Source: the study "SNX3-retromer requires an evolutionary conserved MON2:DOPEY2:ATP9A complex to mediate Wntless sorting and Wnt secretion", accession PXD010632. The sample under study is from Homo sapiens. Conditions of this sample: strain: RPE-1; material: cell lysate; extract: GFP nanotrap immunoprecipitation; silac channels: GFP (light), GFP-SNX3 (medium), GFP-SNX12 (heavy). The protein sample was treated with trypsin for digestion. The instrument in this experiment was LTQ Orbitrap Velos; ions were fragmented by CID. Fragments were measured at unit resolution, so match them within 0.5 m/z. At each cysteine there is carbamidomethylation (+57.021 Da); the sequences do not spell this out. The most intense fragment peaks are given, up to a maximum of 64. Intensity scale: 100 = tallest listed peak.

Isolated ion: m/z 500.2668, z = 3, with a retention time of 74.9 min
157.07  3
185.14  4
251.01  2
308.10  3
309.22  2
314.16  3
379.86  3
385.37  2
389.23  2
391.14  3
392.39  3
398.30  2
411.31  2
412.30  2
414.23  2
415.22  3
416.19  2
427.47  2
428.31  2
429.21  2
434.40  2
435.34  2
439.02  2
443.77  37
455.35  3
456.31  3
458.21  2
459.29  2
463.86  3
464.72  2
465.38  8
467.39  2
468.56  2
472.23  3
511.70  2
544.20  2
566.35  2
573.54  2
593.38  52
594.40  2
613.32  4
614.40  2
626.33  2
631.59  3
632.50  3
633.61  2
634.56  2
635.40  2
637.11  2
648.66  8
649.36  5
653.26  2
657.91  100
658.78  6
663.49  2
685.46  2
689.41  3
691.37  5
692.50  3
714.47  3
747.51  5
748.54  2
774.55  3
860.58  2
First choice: ALEWLGADR(+6.02)NEGR(+6.02)
Certainty: very high
Alternative assignments: nothing close
Modified residues: a heavy SILAC label on R9 and a heavy SILAC label on R13 | Mass error: +3.9 ppm | Source protein: Serine/threonine-protein kinase mTOR (MTOR, P42345) | Location: 152-164 | Protein's organism: Homo sapiens | Measured neutral mass: 1497.779 Da | Residues whose order the peaks leave open: W4-L5, D8-R13
Annotated peaks: 657.91 = y11++ | 593.38 = y10++ | 443.77 = y8++ | 648.66 = y11-H2O++ | 185.14 = b2+ | 613.32 = b5+ | 157.07 = a2+ | 415.22 = y7++ | 314.16 = b3+ | 379.86 = y6++ | 714.47 = y12++ | 614.40 = b5+ 13C